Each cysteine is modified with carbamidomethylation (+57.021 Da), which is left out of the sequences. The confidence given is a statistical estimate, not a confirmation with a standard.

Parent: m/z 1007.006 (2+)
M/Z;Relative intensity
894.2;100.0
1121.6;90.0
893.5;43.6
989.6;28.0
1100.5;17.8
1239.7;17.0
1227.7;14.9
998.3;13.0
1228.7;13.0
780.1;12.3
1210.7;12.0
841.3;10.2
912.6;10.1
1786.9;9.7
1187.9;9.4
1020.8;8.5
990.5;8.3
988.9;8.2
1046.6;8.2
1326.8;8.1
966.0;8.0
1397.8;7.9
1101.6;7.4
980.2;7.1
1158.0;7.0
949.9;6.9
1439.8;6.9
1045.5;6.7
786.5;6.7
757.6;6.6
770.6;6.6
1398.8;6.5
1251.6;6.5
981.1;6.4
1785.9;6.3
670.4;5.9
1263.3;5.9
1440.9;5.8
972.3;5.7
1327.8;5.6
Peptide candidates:
* QVPYGAAVTDVAFLADGYR	90%
Formula: C92H137N23O28; Calculated monoisotopic mass: 2012.0003 Da; Cleavages seen: 6 of 18; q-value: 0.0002; Source protein: Uncharacterized protein (CHLRE_01g019500v5, A0A2K3E620); Protein positions: 396-414; Neutral mass: 2011.997 Da; Order taken from the database: Q1-V2, P3-A6, T9-V11, F13-R19
Peaks accounted for: 841.3 -> y7, 912.6 -> y8, 1227.7 -> y11, 1326.8 -> y12, 1397.8 -> y13, 1785.9 -> y17, 893.5 -> y17++, 786.5 -> b8, 1210.7 -> y11-NH3, 670.4 -> b7-NH3, 998.3 -> precursor-H2O++, 1228.7 -> y11 isotope, 1327.8 -> y12 isotope, 1398.8 -> y13 isotope

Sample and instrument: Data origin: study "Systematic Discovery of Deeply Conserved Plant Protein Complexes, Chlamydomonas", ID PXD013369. Sample organism: Chlamydomonas reinhardtii. Sample details: run type: fraction series; strain: UTEX 2337 (cell wall-less); material: whole cells; extract: nuclear extract (CelLytic PN kit); method: size exclusion fractionation (BioSep-SEC-s4000), Orbitrap Fusion; fraction: 27. The sample was digested using trypsin. Fragments were measured at unit resolution, so match them within 0.5 m/z.